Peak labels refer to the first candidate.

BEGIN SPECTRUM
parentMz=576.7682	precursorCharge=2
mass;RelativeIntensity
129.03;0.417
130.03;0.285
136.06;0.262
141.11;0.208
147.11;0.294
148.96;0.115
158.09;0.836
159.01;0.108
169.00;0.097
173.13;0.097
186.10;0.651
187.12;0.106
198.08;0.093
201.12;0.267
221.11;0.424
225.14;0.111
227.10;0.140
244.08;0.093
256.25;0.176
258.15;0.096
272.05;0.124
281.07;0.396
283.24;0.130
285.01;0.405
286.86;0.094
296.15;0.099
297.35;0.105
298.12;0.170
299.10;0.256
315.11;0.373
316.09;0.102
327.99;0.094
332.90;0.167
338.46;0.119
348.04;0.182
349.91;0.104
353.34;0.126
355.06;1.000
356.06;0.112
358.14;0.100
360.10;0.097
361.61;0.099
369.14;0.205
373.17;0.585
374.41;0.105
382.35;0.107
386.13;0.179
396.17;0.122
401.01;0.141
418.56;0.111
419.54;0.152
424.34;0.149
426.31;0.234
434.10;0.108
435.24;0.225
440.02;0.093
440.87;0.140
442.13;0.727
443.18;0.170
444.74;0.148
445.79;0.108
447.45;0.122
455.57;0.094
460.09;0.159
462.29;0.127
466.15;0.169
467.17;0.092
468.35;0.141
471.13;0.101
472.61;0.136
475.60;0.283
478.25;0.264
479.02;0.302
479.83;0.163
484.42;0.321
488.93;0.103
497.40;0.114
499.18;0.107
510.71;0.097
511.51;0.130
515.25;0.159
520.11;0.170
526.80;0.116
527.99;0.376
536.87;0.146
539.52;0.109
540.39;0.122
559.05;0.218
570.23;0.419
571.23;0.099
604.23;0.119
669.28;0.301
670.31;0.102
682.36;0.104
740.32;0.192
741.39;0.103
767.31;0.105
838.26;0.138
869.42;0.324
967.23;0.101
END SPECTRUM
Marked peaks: 147.11 y1 +K; 373.17 y3 +PE; 540.39 y4 +S(ph); 767.31 y6 +VK; 838.26 y7 +A; 484.42 y8^2 +E; 186.10 b2 +NA; 315.11 b3 +E; 386.13 b4 +A; 129.03 y1-H2O; 442.13 y4-H3PO4; 570.23 y5-H3PO4; 669.28 y6-H3PO4; 740.32 y7-H3PO4; 869.42 y8-H3PO4; 169.00 b2-NH3; 298.12 b3-NH3; 369.14 b4-NH3; 682.36 b7-H3PO4; 158.09 a2; 358.14 a4; 527.99 precursor-H3PO4^2; 443.18 y4-H3PO4 isotope; 571.23 y5-H3PO4 isotope; 670.31 y6-H3PO4 isotope; 741.39 y7-H3PO4 isotope
Matches: {"NAEAVKS(ph)PEK": "firm, 99%"}
Formula: C45H78N13O20P | Precursor mass error: -0.5 ppm | Matched intensity: 38% | Bond coverage: 6 of 9 | From protein: AP-3 complex subunit delta-1 (Ap3d1, O54774) | Neutral mass: 1151.522 Da

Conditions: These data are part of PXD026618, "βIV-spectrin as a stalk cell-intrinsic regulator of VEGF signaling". Species: Mus musculus. Recorded for this sample: material: endothelial cells; extract: phosphopeptide enrichment, TiO2. Which instrument? Orbitrap Fusion Lumos. MS2 resolution: low (0.5 m/z tolerance).